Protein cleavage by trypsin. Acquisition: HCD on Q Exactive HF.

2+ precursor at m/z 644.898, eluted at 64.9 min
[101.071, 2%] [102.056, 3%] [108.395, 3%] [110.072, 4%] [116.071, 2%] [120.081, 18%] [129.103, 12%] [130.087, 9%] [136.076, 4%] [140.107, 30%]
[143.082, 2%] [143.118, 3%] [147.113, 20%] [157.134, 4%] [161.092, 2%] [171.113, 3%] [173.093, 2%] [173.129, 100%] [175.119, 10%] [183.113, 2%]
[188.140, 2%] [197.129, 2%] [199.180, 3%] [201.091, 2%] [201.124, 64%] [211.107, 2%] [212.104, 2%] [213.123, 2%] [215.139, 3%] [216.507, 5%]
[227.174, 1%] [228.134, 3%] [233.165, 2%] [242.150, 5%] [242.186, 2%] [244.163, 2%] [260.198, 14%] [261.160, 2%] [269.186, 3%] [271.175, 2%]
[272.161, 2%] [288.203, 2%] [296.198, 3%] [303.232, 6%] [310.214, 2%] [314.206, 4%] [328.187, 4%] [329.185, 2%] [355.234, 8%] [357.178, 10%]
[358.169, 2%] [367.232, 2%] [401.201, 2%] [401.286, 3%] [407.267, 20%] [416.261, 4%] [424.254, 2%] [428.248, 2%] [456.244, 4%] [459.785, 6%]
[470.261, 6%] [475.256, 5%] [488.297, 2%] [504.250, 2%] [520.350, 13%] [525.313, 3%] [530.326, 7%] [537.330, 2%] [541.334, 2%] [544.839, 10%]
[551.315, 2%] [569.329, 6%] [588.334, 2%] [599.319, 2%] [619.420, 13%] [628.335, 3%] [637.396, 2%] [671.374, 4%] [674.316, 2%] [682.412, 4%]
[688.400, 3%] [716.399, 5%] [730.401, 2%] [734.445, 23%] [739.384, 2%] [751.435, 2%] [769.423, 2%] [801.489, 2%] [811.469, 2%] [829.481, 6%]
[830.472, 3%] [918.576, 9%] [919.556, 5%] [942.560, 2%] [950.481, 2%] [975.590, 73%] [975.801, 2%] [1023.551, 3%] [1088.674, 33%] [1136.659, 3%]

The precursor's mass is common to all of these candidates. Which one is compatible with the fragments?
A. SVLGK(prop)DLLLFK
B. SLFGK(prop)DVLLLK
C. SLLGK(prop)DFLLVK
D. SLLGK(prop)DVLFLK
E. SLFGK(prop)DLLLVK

SLLGK(prop)DVLFLK, labeled D. Matched b and y fragment ions: 5 for A, 5 for B, 12 for C, 15 for D and 4 for E.

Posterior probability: 90%
Assignments:
F immonium: 120.081
y1-H2O: 129.103
y1-NH3: 130.087
internal-LG-CO: 143.118
y1: 147.113
internal-LG: 171.113
a2: 173.129
b2-H2O: 183.113
internal-LL-CO: 199.180
b2: 201.124
internal-LL: 227.174
internal-LF-CO: 233.165
internal-GK(prop): 242.150
y2-H2O: 242.186
y2: 260.198
internal-LF: 261.160
b3-H2O: 296.198
y5^2: 310.214
b3: 314.206
internal-DVL: 328.187
internal-LGK(prop): 355.234
internal-GK(prop)D: 357.178
y3: 407.267
internal-GK(prop)DV: 456.244
y7^2: 459.785
internal-LGK(prop)D: 470.261
internal-DVLF: 475.256
y8^2: 488.297
y4: 520.350
y9^2: 544.839
y5: 619.420
y6: 734.445
b7-H2O: 751.435
y7: 918.576
y8: 975.590
y9: 1088.674